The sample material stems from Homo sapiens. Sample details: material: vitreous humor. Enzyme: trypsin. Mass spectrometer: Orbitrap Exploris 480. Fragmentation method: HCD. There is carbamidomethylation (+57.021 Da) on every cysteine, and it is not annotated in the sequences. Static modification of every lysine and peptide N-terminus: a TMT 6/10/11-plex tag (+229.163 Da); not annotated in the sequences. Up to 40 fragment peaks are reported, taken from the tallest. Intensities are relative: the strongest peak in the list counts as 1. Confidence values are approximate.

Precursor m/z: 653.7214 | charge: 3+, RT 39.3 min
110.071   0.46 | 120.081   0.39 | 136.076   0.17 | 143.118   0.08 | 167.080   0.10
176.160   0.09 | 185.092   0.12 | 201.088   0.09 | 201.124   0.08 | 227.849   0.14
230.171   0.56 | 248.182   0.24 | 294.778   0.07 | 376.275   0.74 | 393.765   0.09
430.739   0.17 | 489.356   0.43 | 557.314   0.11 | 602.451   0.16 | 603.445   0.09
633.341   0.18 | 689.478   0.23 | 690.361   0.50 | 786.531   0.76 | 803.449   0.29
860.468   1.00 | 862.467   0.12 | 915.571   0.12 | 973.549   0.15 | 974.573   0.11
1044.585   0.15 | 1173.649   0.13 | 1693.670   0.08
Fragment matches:
376.275 → y1 +K
489.356 → y2 +L
602.451 → y3 +L
689.478 → y4 +S
786.531 → y5 +P
393.765 → y5++
915.571 → y6 +E
633.341 → b4
690.361 → b5 +G
803.449 → b6 +L
860.468 → b7 +G
973.549 → b8 +I
1044.585 → b9 +A
1173.649 → b10 +E
167.080 → internal-PS-H2O
185.092 → internal-PS
201.088 → internal-AE
201.124 → internal-SL
230.171 → intact tag
Proposed peptides:
  STSQGLGIAEPSLLK (prob. 99%)
Elemental formula: C81[13C]8H153N19[15N]2O27; Intensity explained: 71%; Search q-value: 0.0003; Source protein: C3 and PZP-like alpha-2-macroglobulin domain-containing protein 8 (CPAMD8, Q8IZJ3); Neutral mass: 1958.142 Da; Residues whose order the peaks leave open: S1-Q4